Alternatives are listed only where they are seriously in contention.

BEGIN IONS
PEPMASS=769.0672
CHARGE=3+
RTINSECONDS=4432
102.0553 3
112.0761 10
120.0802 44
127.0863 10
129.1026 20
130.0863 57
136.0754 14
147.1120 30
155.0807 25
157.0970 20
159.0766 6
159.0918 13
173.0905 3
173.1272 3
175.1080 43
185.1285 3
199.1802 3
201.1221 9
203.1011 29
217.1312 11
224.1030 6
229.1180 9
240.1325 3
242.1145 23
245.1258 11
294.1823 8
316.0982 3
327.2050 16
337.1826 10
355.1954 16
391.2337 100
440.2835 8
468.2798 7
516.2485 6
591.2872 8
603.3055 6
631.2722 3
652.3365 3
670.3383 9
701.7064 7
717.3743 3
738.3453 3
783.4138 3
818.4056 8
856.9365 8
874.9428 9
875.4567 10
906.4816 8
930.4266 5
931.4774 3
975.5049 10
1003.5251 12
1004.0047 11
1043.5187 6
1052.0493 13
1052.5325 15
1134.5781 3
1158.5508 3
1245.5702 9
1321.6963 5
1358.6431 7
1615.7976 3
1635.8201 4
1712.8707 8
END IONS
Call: TTPGSLLSDLWLDRFPDPFK [secure]
PTMs: none | Elemental formula: C108H161N25O31 | Intensity explained: 66% | Cleavages seen: 12 of 19 | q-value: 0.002 | Termini: one end was not made by the enzyme | Order taken from the database: G4-S5, S8-D9, L10-W11, L12-D13, R14-F15, P16-D17
Fragment annotation: y1 = 147.1120; y2 = 294.1823; y3 = 391.2337; y5 = 603.3055; y7 = 906.4816; y9 = 1134.5781; y11^2 = 717.3743; y13 = 1635.8201; y13^2 = 818.4056; y14^2 = 874.9428; y15^2 = 931.4774; y17^2 = 1003.5251; y18^2 = 1052.0493; b2 = 203.1011; y1-H2O = 129.1026; y1-NH3 = 130.0863; y10-NH3^2 = 652.3365; y18-NH3^2 = 1043.5187; a2 = 175.1080; PG-CO internal = 127.0863; PG internal = 155.0807; SL-CO internal = 173.1272; SL internal = 201.1221; FP-CO internal = 217.1312; DL internal = 229.1180; FP internal = 245.1258; PGSL internal = 355.1954; PGSLL internal = 468.2798; immonium F = 120.0802; immonium W = 159.0918

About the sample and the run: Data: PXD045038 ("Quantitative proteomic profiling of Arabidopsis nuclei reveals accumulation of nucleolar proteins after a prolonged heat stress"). The sample was prepared from Arabidopsis thaliana. Enzyme used for proteolysis: trypsin. Data acquired on Q Exactive Plus.